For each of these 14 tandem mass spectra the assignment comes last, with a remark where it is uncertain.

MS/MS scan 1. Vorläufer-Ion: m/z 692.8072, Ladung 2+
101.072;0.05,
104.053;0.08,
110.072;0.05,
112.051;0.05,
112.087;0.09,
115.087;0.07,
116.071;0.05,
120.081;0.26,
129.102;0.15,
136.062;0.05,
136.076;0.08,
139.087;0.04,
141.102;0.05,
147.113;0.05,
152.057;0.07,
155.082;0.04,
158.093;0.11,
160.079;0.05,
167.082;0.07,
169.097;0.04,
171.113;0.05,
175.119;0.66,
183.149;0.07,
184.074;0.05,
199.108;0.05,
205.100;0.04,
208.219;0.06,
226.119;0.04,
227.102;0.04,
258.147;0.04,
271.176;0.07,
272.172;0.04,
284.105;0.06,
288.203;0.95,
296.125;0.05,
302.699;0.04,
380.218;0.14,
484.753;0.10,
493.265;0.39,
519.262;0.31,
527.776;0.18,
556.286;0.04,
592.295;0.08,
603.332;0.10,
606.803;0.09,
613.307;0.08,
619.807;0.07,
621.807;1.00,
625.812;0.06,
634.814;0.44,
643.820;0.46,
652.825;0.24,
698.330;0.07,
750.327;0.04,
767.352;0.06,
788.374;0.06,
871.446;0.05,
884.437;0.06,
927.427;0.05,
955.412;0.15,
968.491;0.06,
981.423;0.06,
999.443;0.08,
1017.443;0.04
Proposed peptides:
- MTS[Phospho]PERWEIR: 0.98
Order taken from the database: M1-S3, P4-E5, W7-E8
Assignments:
ion	m/z
imm M	104.053
imm R-17	112.087
y1-17	158.093
y1	175.119
int. PE-28	199.108
a2	205.100
int. PE	227.102
y2-17	271.176
y2	288.203
y5(2+)	380.218
y7-17(2+)	484.753
y7(2+)	493.265
y8-98(2+)	527.776
y4	603.332
parent-98(2+)	643.820
int. PERWE	698.330
y6-17	871.446
y7-17	968.491
b8-98	999.443

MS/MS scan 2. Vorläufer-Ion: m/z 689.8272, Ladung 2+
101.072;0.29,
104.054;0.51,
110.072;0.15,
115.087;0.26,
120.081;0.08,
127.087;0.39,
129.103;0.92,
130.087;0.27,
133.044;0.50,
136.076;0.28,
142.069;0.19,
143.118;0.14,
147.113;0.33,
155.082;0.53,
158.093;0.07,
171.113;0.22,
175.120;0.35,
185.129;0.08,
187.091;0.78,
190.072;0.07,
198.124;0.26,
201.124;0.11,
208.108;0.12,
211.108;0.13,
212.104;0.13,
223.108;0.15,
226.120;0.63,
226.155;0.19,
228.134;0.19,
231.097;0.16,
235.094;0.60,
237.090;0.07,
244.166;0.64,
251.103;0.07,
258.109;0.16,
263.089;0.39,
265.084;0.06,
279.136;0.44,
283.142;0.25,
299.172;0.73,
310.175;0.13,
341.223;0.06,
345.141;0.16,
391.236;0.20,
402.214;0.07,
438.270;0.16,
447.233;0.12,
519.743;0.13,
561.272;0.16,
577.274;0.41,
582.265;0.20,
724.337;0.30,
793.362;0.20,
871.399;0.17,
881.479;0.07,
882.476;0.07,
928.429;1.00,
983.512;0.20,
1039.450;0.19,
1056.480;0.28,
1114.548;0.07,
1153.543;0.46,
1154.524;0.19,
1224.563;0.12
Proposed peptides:
- GPAPQGFYNNASR: 0.99
Order taken from the database: G1-P2, N10-S12
Assignments:
ion	m/z
imm Q	101.072
imm F	120.081
a2	127.087
imm Y	136.076
b2	155.082
y1-17	158.093
y1	175.120
a3	198.124
b3-18	208.108
b3	226.120
int. PQG	283.142
y4	447.233
y9-18(2+)	519.743
y5	561.272
y10(2+)	577.274
y6	724.337
y7	871.399
y8	928.429
y9-17	1039.450
y9	1056.480
y10	1153.543
y11	1224.563

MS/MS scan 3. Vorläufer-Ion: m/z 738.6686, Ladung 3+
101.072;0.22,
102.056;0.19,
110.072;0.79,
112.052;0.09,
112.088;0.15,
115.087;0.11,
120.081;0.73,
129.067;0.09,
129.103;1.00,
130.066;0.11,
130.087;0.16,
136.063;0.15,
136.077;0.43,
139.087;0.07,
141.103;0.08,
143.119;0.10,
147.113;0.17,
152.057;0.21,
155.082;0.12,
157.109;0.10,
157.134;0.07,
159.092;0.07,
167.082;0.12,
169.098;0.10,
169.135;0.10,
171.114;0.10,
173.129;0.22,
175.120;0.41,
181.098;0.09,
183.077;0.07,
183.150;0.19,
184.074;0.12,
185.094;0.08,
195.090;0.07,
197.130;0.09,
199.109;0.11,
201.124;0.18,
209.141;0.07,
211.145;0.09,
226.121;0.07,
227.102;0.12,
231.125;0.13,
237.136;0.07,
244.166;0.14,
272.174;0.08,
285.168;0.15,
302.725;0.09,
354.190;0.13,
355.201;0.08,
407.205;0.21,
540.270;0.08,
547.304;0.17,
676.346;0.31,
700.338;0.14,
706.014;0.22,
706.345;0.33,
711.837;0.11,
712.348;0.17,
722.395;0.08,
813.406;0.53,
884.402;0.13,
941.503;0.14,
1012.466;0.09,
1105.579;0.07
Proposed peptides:
- RQS[Phospho]WSQEQYKHEMQLR: 0.90
- RQSWS[Phospho]QEQYKHEMQLR: 0.05
Order taken from the database: R1-Q2, S3-Y9, M13-L15
Assignments under the best match:
ion	m/z
imm Q	101.072
imm E	102.056
imm H	110.072
imm R-17	112.088
imm Y	136.077
y1-18	157.109
imm W	159.092
y1	175.120
b2	285.168
b3-98	354.190
y6(2+)	407.205
b4-98	540.270
y4	547.304
y5	676.346
parent-98(3+)	706.014
parent-98(3+) iso1	706.345
y6	813.406
b7-98	884.402
y7	941.503
b8-98	1012.466

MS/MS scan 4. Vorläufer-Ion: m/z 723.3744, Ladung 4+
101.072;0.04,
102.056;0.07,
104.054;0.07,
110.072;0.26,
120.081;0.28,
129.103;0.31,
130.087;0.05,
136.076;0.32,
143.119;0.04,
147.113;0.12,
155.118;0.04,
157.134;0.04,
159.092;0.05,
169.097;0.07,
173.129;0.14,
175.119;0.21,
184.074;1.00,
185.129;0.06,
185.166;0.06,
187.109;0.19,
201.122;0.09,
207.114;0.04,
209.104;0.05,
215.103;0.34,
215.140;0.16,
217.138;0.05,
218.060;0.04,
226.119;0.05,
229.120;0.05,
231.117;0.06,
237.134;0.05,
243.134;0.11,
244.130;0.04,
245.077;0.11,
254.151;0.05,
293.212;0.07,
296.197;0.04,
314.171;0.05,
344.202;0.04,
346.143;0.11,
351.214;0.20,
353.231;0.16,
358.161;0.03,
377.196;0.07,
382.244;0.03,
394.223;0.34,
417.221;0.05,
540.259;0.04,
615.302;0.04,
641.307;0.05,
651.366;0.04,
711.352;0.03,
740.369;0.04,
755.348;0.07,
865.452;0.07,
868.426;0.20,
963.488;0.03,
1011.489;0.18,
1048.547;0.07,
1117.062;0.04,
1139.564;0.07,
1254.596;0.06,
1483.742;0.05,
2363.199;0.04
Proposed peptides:
- VDVM[Oxidation]IVHAVSLLDELDKELNTYAMR: 0.90
Order taken from the database: V1-D2, M4-E18, A23-M24
Assignments:
ion	m/z
imm E	102.056
imm M	104.054
imm H	110.072
imm Y	136.076
y1	175.119
a2	187.109
b2	215.103
b3	314.171
int. LDE	358.161
y3	377.196
y4	540.259
y5	641.307
y6	755.348
y7	868.426

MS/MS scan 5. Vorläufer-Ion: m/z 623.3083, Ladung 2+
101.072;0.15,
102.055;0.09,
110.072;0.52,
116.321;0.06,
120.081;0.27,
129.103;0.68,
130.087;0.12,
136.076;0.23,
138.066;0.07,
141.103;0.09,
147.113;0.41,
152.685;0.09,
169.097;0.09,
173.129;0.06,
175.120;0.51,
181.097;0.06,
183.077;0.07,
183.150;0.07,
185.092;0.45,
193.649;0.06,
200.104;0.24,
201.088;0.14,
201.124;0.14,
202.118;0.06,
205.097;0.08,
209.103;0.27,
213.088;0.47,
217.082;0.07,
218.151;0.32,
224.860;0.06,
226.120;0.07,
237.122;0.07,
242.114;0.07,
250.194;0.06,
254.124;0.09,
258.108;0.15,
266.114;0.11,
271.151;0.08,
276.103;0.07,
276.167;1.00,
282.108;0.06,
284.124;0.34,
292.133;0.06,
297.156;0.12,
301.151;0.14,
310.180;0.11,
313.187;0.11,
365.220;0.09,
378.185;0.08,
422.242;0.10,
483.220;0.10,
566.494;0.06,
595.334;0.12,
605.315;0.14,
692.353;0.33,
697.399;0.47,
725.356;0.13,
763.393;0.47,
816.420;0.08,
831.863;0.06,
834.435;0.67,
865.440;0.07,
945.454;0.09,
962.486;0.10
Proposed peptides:
- DPAQAASITDTR: 0.99
Order taken from the database: D1-P2, I8-D10
Assignments:
ion	m/z
imm Q	101.072
int. PA-28	141.103
int. PA	169.097
int. SI-28	173.129
y1	175.120
a2	185.092
int. AQ	200.104
int. SI	201.124
b2	213.088
int. TD	217.082
b3-18	266.114
y2	276.167
b3	284.124
int. PAQ	297.156
b5	483.220
y5	605.315
y6	692.353
y7	763.393
y8-18	816.420
y8	834.435
y9-17	945.454
y9	962.486

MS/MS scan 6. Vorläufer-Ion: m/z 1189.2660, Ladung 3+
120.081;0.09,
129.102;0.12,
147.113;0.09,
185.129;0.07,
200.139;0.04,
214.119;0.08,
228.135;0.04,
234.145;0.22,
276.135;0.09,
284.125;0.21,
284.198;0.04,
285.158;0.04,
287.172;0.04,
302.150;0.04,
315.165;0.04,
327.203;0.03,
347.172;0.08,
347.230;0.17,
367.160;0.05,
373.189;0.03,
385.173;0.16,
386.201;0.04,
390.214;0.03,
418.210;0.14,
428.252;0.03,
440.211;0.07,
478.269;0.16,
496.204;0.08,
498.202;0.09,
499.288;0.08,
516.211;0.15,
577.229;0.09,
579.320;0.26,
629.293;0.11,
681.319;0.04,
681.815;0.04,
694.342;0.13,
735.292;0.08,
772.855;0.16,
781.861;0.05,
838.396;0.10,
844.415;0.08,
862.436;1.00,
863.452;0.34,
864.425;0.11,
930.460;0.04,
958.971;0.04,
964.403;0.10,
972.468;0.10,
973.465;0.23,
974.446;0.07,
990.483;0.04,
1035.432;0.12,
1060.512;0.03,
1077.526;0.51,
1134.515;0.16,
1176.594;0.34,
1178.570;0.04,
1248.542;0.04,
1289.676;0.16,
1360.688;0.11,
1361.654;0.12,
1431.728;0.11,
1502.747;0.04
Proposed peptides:
- KDMSDSAQTAVNLGSGLIAGFAAAIVSQPADTMLSK: 0.99
Order taken from the database: K1-D5, S6-A7, Q8-T9, G14-G16, I18-A19, F21-A22, P29-A30
Assignments:
ion	m/z
imm F	120.081
y1-18	129.102
y1	147.113
int. IA	185.129
int. NL-28	200.139
int. VN	214.119
int. NL	228.135
y2	234.145
int. AGF	276.135
int. PAD	284.125
int. GLI	284.198
int. AVN	285.158
int. VSQ	315.165
int. VNL	327.203
a3	347.172
y3	347.230
int. PADT	385.173
int. TAVN	386.201
int. IVSQ	428.252
y4	478.269
int. PADTM	516.211
b5	577.229
y5	579.320
int. PADTML	629.293
b13(2+)	681.319
b13(2+) iso1	681.815
y6	694.342
b7	735.292
b16-18(2+)	772.855
b16(2+)	781.861
b17(2+)	838.396
y8-18	844.415
y8	862.436
b19(2+)	930.460
b20(2+)	958.971
b9	964.403
y9-18	972.468
y9-17	973.465
y9	990.483
b10	1035.432
y10-17	1060.512
y10	1077.526
b11	1134.515
y11	1176.594
b12	1248.542
y12	1289.676
y13	1360.688
b13	1361.654
y14	1431.728

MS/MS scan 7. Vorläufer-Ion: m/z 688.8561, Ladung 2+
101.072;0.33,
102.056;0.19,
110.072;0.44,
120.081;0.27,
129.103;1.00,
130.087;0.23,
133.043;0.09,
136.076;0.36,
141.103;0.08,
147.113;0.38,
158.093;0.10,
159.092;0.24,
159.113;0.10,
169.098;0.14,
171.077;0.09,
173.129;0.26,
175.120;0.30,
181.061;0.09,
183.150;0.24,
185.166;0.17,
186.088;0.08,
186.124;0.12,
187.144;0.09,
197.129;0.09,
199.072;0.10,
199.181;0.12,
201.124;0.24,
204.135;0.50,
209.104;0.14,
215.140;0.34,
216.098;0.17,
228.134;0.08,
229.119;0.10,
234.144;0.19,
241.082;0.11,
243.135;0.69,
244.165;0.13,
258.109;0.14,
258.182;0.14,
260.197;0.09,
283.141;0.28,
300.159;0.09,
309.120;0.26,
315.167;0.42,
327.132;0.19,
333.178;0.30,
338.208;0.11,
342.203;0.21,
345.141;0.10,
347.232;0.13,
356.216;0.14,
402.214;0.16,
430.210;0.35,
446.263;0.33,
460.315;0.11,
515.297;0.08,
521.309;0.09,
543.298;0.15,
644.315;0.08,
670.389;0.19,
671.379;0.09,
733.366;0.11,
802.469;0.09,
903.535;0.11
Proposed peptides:
- ESQETLPANFIK: 0.90
Order taken from the database: E1-Q3, T5-A8, N9-F10
Assignments:
ion	m/z
imm Q	101.072
a1	102.056
imm F	120.081
y1-18	129.103
y1-17	130.087
y1	147.113
b2-18	199.072
y2	260.197
b3-18	327.132
b3	345.141
y4	521.309
y8	903.535

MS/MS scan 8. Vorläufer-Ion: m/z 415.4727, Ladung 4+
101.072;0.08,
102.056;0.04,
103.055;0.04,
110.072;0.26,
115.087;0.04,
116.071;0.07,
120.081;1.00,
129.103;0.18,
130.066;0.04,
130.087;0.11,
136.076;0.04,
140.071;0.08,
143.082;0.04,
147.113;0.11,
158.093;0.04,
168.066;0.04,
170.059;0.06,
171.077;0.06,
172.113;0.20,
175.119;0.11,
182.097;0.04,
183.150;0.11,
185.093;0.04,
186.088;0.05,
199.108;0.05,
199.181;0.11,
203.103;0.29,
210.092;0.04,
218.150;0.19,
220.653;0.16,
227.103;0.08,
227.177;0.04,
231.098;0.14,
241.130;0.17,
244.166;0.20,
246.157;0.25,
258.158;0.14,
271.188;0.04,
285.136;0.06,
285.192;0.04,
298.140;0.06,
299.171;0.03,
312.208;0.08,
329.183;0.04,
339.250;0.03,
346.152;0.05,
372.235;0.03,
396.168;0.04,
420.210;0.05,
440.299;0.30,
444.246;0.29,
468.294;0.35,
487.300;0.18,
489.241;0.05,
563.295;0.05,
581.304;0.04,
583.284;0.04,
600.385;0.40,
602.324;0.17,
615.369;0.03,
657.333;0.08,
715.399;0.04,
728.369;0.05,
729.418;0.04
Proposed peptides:
- TRPIFSTQFHPEAK: 0.99
Order taken from the database: T1-R2, P3-I4, S6-Q8, P11-E12
Assignments:
ion	m/z
imm Q	101.072
imm E	102.056
imm H	110.072
imm F	120.081
y1-18	129.103
y1-17	130.087
y1	147.113
y2	218.150
b2-17	241.130
b2	258.158
int. PEA	298.140
y3-18	329.183
y7-17(2+)	420.210
a4	440.299
y4	444.246
b4	468.294
y5-18	563.295
y5	581.304
b5	615.369
y6	728.369

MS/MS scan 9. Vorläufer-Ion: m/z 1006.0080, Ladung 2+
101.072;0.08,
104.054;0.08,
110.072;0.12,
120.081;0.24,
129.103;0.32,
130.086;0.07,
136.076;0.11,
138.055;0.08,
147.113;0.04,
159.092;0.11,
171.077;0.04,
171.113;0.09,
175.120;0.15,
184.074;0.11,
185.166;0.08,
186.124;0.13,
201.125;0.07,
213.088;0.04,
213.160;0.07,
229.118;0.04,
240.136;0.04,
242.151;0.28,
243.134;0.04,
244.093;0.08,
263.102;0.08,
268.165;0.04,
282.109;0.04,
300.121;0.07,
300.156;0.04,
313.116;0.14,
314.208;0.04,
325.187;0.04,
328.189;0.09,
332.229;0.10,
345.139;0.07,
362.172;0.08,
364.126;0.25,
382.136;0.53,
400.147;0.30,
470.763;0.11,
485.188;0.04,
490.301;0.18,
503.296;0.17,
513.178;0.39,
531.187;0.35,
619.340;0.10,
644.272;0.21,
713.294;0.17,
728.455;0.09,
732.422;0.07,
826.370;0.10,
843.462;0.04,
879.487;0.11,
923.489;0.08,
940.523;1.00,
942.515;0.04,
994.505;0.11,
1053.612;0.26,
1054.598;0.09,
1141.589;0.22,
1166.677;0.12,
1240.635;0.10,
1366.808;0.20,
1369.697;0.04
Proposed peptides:
- AGIATNNEVFDFLESAGKK: 0.99
Order taken from the database: A1-I3, A4-N7, S15-A16, G17-K18
Assignments:
ion	m/z
a2	101.072
imm F	120.081
y1-18	129.103
y1-17	130.086
y1	147.113
b3	242.151
y3	332.229
y5	490.301
y6	619.340
y7	732.422
y8	879.487
y9	994.505
y10	1141.589
y11	1240.635
y12	1369.697

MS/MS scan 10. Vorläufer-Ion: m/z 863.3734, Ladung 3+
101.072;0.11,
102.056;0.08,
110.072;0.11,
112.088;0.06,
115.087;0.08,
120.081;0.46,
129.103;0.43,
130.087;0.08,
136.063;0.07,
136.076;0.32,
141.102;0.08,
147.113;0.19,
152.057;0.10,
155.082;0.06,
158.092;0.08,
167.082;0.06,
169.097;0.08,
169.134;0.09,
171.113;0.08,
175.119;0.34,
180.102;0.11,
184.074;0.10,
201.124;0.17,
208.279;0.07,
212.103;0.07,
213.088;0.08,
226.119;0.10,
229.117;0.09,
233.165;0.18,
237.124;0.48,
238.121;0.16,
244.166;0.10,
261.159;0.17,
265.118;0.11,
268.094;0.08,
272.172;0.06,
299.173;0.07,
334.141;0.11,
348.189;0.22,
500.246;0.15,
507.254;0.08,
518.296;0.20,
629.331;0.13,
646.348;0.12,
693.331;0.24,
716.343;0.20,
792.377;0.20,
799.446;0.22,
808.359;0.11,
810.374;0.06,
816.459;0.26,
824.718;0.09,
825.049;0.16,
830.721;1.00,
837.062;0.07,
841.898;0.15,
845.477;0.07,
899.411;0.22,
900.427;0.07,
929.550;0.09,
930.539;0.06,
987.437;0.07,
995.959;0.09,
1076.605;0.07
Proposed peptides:
- DLDRPPS[Phospho]RGSINYNDDWSSSAR: 0.45
- DLDRPPSRGS[Phospho]INYNDDWSSSAR: 0.40
Assignments under the best match:
ion	m/z
imm R-17	112.088
imm Y	136.076
y1-17	158.092
y1	175.119
a2	201.124
b2	229.117
b4	500.246
y5	507.254
y6	693.331
y7	808.359
parent-98(3+)	830.721
b15-98(2+)	841.898
b16-98(2+)	899.411
y18-98(2+)	995.959

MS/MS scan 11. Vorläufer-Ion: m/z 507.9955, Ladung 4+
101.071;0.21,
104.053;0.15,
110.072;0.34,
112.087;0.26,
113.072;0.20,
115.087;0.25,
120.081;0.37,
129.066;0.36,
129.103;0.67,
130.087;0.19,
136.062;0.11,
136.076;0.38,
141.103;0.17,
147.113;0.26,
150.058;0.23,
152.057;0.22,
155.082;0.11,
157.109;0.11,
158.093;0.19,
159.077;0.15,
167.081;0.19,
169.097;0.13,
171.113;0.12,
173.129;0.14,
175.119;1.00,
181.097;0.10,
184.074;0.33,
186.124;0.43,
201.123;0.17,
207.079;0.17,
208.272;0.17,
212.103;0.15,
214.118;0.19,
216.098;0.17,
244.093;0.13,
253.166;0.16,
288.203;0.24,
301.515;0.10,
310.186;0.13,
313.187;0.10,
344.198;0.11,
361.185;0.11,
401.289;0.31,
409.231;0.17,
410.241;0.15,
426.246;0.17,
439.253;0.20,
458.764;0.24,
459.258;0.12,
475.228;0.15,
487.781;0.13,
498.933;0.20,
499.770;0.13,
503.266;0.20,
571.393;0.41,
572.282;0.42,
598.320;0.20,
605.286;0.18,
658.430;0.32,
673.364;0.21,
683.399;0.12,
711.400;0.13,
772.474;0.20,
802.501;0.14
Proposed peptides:
- LRPSRPTS[Phospho]PPNSSPNGER: 0.60
- LRPS[Phospho]RPTSPPNSSPNGER: 0.10
- LRPSRPT[Phospho]SPPNSSPNGER: 0.10
- another sequence or form: 0.20
Assignments under the best match:
ion	m/z
imm R-17	112.087
y1-18	157.109
y1-17	158.093
y1	175.119
y3(2+)	181.097
b2-17	253.166
y3	361.185
b8-98(2+)	439.253
y4	475.228
b9-98(2+)	487.781
y5	572.282

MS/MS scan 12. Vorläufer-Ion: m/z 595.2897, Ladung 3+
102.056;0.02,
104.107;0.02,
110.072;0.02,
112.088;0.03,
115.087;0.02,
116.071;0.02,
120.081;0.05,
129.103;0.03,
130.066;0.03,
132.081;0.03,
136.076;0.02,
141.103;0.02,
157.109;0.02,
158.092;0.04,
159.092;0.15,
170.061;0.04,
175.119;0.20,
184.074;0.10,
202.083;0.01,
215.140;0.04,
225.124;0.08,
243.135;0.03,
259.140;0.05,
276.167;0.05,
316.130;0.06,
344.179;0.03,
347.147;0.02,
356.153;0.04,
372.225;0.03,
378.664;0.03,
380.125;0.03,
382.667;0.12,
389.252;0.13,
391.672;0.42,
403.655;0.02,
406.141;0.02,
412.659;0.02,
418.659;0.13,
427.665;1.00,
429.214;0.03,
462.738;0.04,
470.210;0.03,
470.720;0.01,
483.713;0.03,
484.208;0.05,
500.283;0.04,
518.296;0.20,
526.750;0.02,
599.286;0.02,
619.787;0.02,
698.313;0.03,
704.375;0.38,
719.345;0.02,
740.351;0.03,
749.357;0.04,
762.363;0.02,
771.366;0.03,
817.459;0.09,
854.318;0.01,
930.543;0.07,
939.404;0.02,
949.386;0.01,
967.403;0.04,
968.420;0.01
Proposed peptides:
- SLSNVS[Phospho]ADLIWEITR: 0.75
- SLS[Phospho]NVSADLIWEITR: 0.10
- S[Phospho]LSNVSADLIWEITR: 0.10
Assignments under the best match:
ion	m/z
imm E	102.056
imm R-17	112.088
y1-18	157.109
y1-17	158.092
imm W	159.092
y1	175.119
y2-17	259.140
y2	276.167
y5-17(2+)	344.179
y3-17	372.225
y3	389.252
int. IWE	429.214
y4-18	500.283
y4	518.296
y5	704.375
y12-17(2+)	740.351
y6	817.459
y7	930.543

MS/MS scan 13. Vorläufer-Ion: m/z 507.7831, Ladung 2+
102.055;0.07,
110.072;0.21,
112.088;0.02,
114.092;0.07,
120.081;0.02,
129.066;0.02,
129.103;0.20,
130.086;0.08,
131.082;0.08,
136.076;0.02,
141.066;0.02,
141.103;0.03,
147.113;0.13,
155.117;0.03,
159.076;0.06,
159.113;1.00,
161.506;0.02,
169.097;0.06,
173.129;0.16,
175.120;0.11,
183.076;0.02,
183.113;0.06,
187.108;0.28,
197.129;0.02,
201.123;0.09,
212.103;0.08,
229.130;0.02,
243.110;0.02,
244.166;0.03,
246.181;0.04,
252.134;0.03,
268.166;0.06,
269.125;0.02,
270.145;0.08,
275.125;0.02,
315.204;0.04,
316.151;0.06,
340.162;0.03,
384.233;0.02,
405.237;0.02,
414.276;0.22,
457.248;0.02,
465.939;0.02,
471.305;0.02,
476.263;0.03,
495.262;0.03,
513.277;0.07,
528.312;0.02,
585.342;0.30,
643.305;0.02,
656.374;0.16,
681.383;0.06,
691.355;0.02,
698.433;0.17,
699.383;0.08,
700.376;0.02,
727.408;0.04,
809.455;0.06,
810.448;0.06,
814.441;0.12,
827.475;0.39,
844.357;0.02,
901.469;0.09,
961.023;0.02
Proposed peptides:
- LSSAAGNPAVK: 0.99
Order taken from the database: P8-A9
Assignments:
ion	m/z
y1-18	129.103
y1-17	130.086
y1	147.113
a2	173.129
b2-18	183.113
b2	201.123
int. AGN	243.110
y2	246.181
int. PAV	268.166
int. GNP	269.125
b3-18	270.145
int. AGNP	340.162
y4	414.276
y5	528.312
y6	585.342
y7	656.374
y8	727.408
y9	814.441
y10	901.469

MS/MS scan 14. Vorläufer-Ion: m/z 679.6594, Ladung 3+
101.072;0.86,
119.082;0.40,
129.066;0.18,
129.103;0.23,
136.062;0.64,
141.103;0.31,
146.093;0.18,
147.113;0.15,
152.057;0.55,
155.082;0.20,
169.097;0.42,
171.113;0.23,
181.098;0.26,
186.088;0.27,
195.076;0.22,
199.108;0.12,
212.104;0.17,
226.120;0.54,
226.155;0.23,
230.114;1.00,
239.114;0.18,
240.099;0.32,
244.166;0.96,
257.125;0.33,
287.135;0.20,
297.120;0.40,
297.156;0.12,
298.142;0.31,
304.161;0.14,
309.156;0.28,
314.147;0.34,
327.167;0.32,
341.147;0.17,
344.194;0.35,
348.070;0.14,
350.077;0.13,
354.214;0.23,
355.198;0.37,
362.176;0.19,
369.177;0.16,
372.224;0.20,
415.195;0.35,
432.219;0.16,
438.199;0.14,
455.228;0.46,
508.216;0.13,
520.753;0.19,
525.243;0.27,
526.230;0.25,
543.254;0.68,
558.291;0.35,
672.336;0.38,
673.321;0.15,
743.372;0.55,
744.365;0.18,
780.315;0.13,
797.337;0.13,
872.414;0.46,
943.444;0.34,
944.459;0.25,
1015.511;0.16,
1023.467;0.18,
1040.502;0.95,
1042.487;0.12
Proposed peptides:
- TQGQQPTQQPAEANGEQPK: 0.99
Order taken from the database: T1-Q2, P6-Q9, G15-E16
Assignments:
ion	m/z
imm Q	101.072
y1-18	129.103
int. PA-28	141.103
y1	147.113
int. PA	169.097
int. PT-28	171.113
int. PT-18	181.098
int. QG	186.088
int. PT	199.108
b2-18	212.104
int. QP	226.120
y2-18	226.155
b2	230.114
y2	244.166
int. QQ	257.125
b3	287.135
int. QPA	297.156
int. PAE	298.142
int. QPT-18	309.156
int. QGQ	314.147
int. QPT	327.167
y3-18	354.214
y3-17	355.198
int. PAEA	369.177
y3	372.224
b4	415.195
int. QQPT	455.228
y10(2+)	520.753
b5-18	525.243
b5-17	526.230
b5	543.254
y5	558.291
y6	672.336
y7	743.372
y8	872.414
y9	943.444
y10-17	1023.467
y10	1040.502

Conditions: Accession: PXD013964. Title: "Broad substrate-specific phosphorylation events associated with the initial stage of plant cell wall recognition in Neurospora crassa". The sample analysed here came from Neurospora crassa. Mycelia lysed, reduced, alkylated, trypsin digested, C18 desalted; 200 µg peptides enriched for phosphopeptides by Fe3+-NTA IMAC; label-free LC-MS/MS on Q Exactive (HF) for global and phospho-proteome. The proteins underwent trypsin digestion.